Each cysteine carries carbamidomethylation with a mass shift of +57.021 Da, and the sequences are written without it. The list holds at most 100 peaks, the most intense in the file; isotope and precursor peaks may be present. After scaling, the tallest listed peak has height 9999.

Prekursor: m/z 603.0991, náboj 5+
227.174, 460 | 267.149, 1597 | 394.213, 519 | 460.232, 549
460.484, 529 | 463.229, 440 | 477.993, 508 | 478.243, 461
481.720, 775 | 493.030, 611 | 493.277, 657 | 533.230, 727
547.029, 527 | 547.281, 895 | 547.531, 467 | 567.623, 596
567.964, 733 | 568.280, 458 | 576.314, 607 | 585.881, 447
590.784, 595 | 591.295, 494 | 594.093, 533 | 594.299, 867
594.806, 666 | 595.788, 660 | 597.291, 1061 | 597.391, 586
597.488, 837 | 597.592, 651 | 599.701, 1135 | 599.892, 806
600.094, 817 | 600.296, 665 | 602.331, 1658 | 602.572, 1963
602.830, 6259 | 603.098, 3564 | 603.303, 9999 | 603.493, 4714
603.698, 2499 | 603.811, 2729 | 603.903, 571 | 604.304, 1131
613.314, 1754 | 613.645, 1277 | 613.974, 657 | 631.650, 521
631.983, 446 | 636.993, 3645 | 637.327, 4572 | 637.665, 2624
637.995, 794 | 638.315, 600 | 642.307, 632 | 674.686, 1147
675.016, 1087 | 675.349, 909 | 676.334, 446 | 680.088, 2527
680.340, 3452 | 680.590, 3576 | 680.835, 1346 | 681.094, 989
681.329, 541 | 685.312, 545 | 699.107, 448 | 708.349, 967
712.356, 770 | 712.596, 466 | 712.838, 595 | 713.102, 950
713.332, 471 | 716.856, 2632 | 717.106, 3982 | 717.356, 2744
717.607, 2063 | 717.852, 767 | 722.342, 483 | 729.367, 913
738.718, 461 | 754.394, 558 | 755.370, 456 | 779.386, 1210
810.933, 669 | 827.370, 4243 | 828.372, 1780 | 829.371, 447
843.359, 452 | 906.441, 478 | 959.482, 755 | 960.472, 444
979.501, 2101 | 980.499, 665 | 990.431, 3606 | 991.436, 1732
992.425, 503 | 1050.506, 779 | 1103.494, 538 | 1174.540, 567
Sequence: FFSRSSDYIAHQRVHTGERPFVCSK - 0.90
Modifications: only the fixed ones; Monoisotopic mass: 3010.4620 Da; Precursor mass error: -1.0 ppm; Matched intensity: 38%; Bond coverage: 7 of 24; Protein: Zinc finger protein 134 (ZNF134, P52741); Protein positions: 352-376; Taxon: Homo sapiens; Neutral mass: 3010.459 Da; Order not shown by the fragments: S3-D7, Q12-H15, T16-K25
Annotated peaks:
- 267.149: a2
- 478.243: int(FSRS)
- 567.623: y14³⁺
- 590.784: y10²⁺
- 599.701: prec-NH3⁵⁺
- 603.098: prec⁵⁺
- 603.303: prec⁵⁺ iso1
- 613.314: y15³⁺
- 613.645: y15³⁺ iso1
- 613.974: y15³⁺ iso2
- 636.993: y16³⁺
- 637.327: y16³⁺ iso1
- 637.665: y16³⁺ iso2
- 637.995: y16³⁺ iso3
- 674.686: y17³⁺
- 675.016: y17³⁺ iso1
- 675.349: y17³⁺ iso2
- 827.370: b7
- 828.372: b7 iso1
- 829.371: b7 iso2
- 906.441: y23³⁺
- 990.431: b8
- 991.436: b8 iso1
- 1103.494: b9
- 1174.540: b10

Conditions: The biological material was derived from Homo sapiens. Sample conditions: strain: U2OS; treatment: hydroxyurea; time: 24 h; extract: His10-SUMO-2 conjugate purification (denaturing). The enzyme used for digestion was trypsin. Fragmentation technique: HCD.